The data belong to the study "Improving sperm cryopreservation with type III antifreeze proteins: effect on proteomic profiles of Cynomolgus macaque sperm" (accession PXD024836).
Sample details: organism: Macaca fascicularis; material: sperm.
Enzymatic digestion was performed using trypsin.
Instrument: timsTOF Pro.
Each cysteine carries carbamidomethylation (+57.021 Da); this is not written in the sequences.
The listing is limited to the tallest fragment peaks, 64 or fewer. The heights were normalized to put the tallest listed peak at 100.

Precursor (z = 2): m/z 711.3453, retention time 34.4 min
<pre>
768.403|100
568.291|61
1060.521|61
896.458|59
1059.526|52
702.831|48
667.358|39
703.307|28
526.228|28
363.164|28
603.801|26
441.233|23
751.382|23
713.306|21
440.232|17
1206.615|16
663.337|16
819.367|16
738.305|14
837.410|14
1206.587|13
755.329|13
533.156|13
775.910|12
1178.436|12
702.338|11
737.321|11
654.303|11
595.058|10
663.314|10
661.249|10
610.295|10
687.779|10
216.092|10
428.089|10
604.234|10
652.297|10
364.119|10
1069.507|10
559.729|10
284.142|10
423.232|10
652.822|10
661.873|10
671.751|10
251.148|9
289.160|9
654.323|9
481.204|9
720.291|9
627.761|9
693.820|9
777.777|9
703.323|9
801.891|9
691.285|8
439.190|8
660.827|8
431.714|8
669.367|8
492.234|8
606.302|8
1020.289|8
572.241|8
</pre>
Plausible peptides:
#1 TNFYQTVQQHR 99%
Formula: C62H92N20O19 | Monoisotopic mass: 1420.6848 Da | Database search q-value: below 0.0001 | Cleavage: one end was not made by the enzyme
Fragment assignments: 768.403 -> y6, 568.291 -> y4, 1060.521 -> y8+i, 896.458 -> y7, 1059.526 -> y8, 702.831 -> prec-NH3(2+), 667.358 -> y5, 526.228 -> b4, 363.164 -> b3, 603.801 -> y9(2+), 751.382 -> y6-NH3, 440.232 -> y3, 738.305 -> b6-NH3, 1206.587 -> y9, 755.329 -> b6, 702.338 -> prec-H2O(2+), 737.321 -> b6-H2O, 216.092 -> b2, 652.297 -> y10-NH3(2+), 660.827 -> y10(2+)